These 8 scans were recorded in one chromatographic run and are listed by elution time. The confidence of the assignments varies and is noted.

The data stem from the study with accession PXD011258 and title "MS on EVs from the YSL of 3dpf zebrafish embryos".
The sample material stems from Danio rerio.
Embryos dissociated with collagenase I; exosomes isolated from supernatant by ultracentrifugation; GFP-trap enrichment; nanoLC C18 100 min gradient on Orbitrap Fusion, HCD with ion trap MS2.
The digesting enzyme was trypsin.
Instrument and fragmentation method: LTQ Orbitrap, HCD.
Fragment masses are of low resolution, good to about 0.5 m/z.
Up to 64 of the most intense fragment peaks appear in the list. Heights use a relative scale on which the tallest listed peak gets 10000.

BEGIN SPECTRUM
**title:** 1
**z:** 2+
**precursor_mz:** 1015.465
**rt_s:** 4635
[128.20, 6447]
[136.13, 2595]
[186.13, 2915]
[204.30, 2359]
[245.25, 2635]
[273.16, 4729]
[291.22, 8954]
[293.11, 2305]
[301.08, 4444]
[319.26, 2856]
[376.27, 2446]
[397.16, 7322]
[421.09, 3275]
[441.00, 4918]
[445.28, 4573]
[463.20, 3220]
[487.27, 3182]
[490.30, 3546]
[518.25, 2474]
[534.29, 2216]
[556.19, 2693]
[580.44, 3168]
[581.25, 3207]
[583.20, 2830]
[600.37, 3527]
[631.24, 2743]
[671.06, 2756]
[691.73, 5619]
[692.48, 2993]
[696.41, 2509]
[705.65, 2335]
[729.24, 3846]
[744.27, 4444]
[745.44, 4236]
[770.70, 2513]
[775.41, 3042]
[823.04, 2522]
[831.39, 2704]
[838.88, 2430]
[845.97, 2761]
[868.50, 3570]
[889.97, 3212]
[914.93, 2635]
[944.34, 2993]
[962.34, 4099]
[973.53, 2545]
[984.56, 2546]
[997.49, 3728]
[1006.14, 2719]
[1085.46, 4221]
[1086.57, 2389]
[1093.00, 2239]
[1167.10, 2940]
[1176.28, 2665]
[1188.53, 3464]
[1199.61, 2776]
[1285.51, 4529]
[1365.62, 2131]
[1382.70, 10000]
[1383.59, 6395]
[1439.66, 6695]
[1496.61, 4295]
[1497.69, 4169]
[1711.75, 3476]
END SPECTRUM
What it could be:
#1 [+42.0106]-LYGSAGGPPPEEAEEKDEL (toss-up, 50%)
Matched peaks: 962.34 [y8] | 1188.53 [y10] | 1285.51 [y11] | 1382.70 [y12] | 691.73 [y12 2+] | 1439.66 [y13] | 1496.61 [y14] | 1711.75 [y17] | 319.26 [b2] | 463.20 [b4] | 534.29 [b5] | 944.34 [y8-H2O] | 1365.62 [y12-NH3] | 301.08 [b2-H2O] | 445.28 [b4-H2O] | 631.24 [b7-NH3] | 128.20 [a1] | 291.22 [a2] | 376.27 [b3 or y3] | 136.13 [imm(Y)] | 1383.59 [y12 isotope] | 1497.69 [y14 isotope]

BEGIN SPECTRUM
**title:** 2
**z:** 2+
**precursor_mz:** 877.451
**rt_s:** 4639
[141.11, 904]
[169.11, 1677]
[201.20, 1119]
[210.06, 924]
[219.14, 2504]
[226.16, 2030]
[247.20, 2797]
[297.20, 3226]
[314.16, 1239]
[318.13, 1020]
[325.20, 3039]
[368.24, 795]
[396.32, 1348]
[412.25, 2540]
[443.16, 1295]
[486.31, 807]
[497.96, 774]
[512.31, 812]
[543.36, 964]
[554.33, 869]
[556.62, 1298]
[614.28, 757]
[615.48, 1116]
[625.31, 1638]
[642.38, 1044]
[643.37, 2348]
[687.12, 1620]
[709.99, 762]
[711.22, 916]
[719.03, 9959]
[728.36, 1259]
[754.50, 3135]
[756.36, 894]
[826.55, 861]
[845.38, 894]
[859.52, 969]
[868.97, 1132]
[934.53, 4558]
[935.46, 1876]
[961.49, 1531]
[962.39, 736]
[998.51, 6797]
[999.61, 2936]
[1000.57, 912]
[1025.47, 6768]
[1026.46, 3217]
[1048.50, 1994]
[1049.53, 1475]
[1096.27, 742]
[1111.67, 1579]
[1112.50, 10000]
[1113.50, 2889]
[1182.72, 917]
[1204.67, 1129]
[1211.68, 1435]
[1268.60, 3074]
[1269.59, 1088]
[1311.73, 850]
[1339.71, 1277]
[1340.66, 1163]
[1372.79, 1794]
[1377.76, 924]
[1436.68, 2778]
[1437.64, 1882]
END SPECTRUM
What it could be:
#1 VFAPAGVSPTVM[+31.9898]NLYR (very likely, 85%)
Theoretical neutral mass: 1752.8869 Da; Share of listed intensity explained: 52%
Matched peaks: 728.36 [y5] | 1025.47 [y8] | 1112.50 [y9] | 1211.68 [y10] | 1268.60 [y11] | 1339.71 [y12] | 1436.68 [y13] | 719.03 [y13 2+] | 754.50 [y14 2+] | 247.20 [b2] | 318.13 [b3] | 486.31 [b5] | 543.36 [b6] | 642.38 [b7] | 826.55 [b9] | 709.99 [y13-H2O 2+] | 219.14 [a2] | 614.28 [a7] | 998.51 [a11] | 711.22 [y5-NH3 or b8-H2O] | 1113.50 [y9 isotope] | 1269.59 [y11 isotope] | 1340.66 [y12 isotope] | 1437.64 [y13 isotope]

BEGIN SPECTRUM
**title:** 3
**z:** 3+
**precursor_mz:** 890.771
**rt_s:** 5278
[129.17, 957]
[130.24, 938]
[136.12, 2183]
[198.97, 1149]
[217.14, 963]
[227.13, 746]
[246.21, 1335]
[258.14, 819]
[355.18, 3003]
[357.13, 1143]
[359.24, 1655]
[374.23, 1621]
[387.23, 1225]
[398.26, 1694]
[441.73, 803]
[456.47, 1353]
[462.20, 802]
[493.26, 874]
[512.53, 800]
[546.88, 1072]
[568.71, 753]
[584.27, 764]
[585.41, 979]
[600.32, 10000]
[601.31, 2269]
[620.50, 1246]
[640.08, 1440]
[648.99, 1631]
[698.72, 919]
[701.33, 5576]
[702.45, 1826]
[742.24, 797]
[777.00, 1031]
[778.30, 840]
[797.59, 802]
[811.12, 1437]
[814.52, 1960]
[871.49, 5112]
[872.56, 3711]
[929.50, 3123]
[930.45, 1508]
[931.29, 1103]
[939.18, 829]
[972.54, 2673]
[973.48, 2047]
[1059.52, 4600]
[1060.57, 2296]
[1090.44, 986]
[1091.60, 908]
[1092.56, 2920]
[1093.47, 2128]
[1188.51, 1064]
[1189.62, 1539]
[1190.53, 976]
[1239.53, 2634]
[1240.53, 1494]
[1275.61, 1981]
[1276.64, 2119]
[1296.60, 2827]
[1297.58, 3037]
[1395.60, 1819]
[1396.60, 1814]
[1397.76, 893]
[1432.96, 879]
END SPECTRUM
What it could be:
#1 KETPEC[+57.0215]LAYFGVSESTGLTPEQVK (near certain, 99%)
Theoretical neutral mass: 2669.2894 Da; Share of listed intensity explained: 61%; Cleavage: one end was not made by the enzyme
Matched peaks: 246.21 [y2] | 374.23 [y3] | 600.32 [y5] | 701.33 [y6] | 814.52 [y7] | 871.49 [y8] | 972.54 [y9] | 1059.52 [y10] | 1188.51 [y11] | 1275.61 [y12] | 258.14 [b2] | 359.24 [b3] | 585.41 [b5] | 1092.56 [b9] | 546.88 [b9 2+] | 1239.53 [b10] | 620.50 [b10 2+] | 1296.60 [b11] | 648.99 [b11 2+] | 1395.60 [b12] | 698.72 [b12 2+] | 742.24 [b13 2+] | 136.12 [imm(Y)] | 601.31 [y5 isotope] | 702.45 [y6 isotope] | 973.48 [y9 isotope] | 1060.57 [y10 isotope] | 1093.47 [b9 isotope] | 1240.53 [b10 isotope] | 1396.60 [b12 isotope]

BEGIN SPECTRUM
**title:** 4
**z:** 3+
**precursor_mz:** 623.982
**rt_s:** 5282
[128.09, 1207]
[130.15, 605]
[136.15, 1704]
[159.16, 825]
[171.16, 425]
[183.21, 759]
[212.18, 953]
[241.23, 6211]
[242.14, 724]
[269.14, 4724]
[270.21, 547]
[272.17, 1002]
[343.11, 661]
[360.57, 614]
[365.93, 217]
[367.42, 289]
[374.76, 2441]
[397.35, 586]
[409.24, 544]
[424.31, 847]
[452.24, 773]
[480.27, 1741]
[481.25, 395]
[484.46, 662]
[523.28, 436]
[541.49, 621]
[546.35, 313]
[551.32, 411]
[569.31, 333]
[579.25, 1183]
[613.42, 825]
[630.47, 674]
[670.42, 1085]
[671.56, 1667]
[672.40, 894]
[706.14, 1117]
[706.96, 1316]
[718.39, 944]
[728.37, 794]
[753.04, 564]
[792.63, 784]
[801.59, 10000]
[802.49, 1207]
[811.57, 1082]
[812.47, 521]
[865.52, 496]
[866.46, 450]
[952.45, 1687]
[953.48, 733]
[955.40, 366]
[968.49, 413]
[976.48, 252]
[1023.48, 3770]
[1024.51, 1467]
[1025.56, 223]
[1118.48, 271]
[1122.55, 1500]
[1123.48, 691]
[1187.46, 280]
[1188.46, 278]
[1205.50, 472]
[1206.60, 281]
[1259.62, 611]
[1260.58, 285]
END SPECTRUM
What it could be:
#1 [+26.0157]-IEPNMHVASFAYSHIK (very likely, 85%)
Theoretical neutral mass: 1868.9243 Da; Share of listed intensity explained: 63%
Matched peaks: 397.35 [y3] | 718.39 [y6] | 865.52 [y7] | 952.45 [y8] | 1023.48 [y9] | 1122.55 [y10] | 1259.62 [y11] | 630.47 [y11 2+] | 753.04 [y13 2+] | 801.59 [y14 2+] | 269.14 [b2] | 480.27 [b4] | 374.76 [b6 2+] | 424.31 [b7 2+] | 130.15 [y1-NH3] | 728.37 [b13-H2O 2+] | 241.23 [a2] | 452.24 [a4] | 136.15 [imm(Y)] | 481.25 [b4 isotope] | 953.48 [y8 isotope] | 1024.51 [y9 isotope] | 1123.48 [y10 isotope] | 1260.58 [y11 isotope]

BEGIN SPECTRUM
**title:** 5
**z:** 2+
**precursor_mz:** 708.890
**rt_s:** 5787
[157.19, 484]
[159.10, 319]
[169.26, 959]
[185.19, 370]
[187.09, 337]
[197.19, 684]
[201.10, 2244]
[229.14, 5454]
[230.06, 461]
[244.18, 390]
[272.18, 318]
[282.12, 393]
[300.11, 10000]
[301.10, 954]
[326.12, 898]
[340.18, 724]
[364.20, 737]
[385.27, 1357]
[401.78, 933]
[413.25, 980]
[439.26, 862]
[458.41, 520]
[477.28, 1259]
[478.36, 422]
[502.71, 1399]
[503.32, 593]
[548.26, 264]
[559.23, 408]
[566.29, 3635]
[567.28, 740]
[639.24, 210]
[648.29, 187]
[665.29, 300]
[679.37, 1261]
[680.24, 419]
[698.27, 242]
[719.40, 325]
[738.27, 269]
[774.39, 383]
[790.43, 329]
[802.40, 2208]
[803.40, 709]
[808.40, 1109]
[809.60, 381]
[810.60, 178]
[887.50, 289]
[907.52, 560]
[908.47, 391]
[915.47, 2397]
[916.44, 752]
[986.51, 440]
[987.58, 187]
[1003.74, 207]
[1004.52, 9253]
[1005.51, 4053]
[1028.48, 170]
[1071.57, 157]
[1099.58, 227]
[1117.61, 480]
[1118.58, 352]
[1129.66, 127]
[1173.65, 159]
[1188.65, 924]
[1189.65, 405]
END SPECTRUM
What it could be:
#1 VEALPVELPEHIA (near certain, 99%)
Theoretical neutral mass: 1415.7660 Da; Share of listed intensity explained: 70%; Cleavage: one end was not made by the enzyme
Matched peaks: 340.18 [y3] | 566.29 [y5] | 679.37 [y6] | 808.40 [y7] | 907.52 [y8] | 1004.52 [y9] | 502.71 [y9 2+] | 1117.61 [y10] | 1188.65 [y11] | 229.14 [b2] | 300.11 [b3] | 413.25 [b4] | 738.27 [b7] | 185.19 [y2-H2O] | 548.26 [y5-H2O] | 790.43 [y7-H2O] | 986.51 [y9-H2O] | 1099.58 [y10-H2O] | 282.12 [b3-H2O] | 201.10 [a2] | 272.18 [a3] | 385.27 [a4] | 567.28 [y5 isotope] | 680.24 [y6 isotope] | 908.47 [y8 isotope] | 987.58 [y9-H2O isotope] | 1005.51 [y9 isotope] | 1118.58 [y10 isotope] | 1189.65 [y11 isotope]

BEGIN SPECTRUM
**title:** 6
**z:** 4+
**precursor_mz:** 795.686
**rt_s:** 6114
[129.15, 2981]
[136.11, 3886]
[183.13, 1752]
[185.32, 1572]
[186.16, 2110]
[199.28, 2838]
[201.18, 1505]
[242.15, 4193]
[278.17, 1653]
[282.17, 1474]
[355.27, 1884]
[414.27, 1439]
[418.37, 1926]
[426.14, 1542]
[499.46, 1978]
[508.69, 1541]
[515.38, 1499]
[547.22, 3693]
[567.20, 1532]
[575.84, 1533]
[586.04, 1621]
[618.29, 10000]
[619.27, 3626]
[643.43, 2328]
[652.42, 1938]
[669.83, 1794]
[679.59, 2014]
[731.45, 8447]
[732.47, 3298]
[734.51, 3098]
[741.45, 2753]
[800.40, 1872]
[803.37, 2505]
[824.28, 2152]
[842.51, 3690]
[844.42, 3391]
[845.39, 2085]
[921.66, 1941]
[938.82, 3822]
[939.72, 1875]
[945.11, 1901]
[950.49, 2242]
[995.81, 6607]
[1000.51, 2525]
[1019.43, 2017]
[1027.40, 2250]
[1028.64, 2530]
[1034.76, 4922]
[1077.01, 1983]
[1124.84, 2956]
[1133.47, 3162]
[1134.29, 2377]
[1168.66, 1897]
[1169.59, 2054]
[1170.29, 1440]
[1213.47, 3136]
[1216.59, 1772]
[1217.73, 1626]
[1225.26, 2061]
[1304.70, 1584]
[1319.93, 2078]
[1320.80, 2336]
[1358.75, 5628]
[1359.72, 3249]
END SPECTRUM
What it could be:
#1 IK[+57.0215]SLIETANYNYIIKPSDSGALIAEATVK (long shot, 30%)
#2 IKSLIE[+57.0215]TANYNYIIKPSDSGALIAEATVK (long shot, 20%)
Matched peaks, taking the likeliest candidate: 418.37 [y4] | 547.22 [y5] | 618.29 [y6] | 731.45 [y7] | 844.42 [y8] | 1358.75 [y14] | 800.40 [y16 2+] | 938.82 [y18 2+] | 995.81 [y19 2+] | 1077.01 [y20 2+] | 1169.59 [y22 2+] | 499.46 [b4] | 741.45 [b6] | 842.51 [b7] | 1304.70 [b11] | 734.51 [b12 2+] | 1133.47 [b20 2+] | 1168.66 [b21 2+] | 1225.26 [b22 2+] | 921.66 [b25 3+] | 129.15 [y1-H2O] | 282.17 [b2-NH3] | 136.11 [imm(Y)] | 619.27 [y6 isotope] | 732.47 [y7 isotope] | 845.39 [y8 isotope] | 1359.72 [y14 isotope]

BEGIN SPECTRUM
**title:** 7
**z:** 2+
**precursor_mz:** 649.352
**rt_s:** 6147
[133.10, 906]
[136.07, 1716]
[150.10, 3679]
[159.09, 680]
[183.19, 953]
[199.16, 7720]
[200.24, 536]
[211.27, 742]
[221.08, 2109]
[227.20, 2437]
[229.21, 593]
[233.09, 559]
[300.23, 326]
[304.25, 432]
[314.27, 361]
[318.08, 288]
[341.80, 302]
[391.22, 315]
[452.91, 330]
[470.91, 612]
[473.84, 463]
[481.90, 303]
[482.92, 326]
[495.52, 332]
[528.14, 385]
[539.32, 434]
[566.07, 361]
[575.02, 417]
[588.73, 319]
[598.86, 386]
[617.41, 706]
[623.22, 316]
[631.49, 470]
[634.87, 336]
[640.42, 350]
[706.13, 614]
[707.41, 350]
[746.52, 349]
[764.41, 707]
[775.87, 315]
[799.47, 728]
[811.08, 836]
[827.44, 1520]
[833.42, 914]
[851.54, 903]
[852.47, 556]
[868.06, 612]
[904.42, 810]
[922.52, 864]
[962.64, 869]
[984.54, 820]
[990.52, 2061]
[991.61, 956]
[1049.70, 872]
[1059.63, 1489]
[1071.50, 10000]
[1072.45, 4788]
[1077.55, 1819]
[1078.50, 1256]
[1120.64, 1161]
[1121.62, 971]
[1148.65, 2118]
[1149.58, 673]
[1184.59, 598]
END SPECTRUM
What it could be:
#1 LISFRPIYSAM (near certain, 99%)
Theoretical neutral mass: 1296.6900 Da; Share of listed intensity explained: 68%; Cleavage: one end was not made by the enzyme
Matched peaks: 150.10 [y1] | 221.08 [y2] | 984.54 [y8] | 1071.50 [y9] | 1184.59 [y10] | 227.20 [b2] | 314.27 [b3] | 617.41 [b5] | 827.44 [b7] | 990.52 [b8] | 1077.55 [b9] | 1148.65 [b10] | 1059.63 [b9-H2O] | 199.16 [a2] | 799.47 [a7] | 1120.64 [a10] | 640.42 [precursor-H2O 2+] | 136.07 [imm(Y)] | 991.61 [b8 isotope] | 1072.45 [y9 isotope] | 1078.50 [b9 isotope] | 1149.58 [b10 isotope]

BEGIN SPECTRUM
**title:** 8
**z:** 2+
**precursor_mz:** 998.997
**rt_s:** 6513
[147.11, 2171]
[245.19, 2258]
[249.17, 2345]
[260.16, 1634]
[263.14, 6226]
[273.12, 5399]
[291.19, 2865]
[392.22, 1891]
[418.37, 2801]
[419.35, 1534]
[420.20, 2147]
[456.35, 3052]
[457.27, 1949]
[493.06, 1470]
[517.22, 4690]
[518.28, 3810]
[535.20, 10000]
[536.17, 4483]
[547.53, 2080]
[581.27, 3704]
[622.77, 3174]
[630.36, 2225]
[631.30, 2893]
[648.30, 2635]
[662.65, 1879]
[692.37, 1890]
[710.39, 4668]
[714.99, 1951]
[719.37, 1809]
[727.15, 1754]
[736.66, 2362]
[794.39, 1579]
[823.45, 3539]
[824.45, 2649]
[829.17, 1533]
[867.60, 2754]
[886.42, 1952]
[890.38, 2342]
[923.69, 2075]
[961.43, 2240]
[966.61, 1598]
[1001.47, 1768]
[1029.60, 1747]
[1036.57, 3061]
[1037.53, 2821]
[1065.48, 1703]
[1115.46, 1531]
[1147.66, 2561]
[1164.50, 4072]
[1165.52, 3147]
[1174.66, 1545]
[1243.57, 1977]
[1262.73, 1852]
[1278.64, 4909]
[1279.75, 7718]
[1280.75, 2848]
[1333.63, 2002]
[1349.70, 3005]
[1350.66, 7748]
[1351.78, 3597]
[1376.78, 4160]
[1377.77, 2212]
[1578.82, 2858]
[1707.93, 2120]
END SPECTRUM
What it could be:
#1 [+42.0106]-TFEDLANQNVIEYGTIK (toss-up, 50%)
Matched peaks: 147.11 [y1] | 260.16 [y2] | 418.37 [y4] | 581.27 [y5] | 710.39 [y6] | 823.45 [y7] | 1036.57 [y9] | 1164.50 [y10] | 1278.64 [y11] | 1349.70 [y12] | 291.19 [b2] | 420.20 [b3] | 535.20 [b4] | 648.30 [b5] | 719.37 [b6] | 961.43 [b8] | 1174.66 [b10] | 692.37 [y6-H2O] | 1147.66 [y10-NH3] | 273.12 [b2-H2O] | 517.22 [b4-H2O] | 630.36 [b5-H2O] | 263.14 [a2] | 392.22 [a3] | 536.17 [b4 isotope] | 1165.52 [y10 isotope]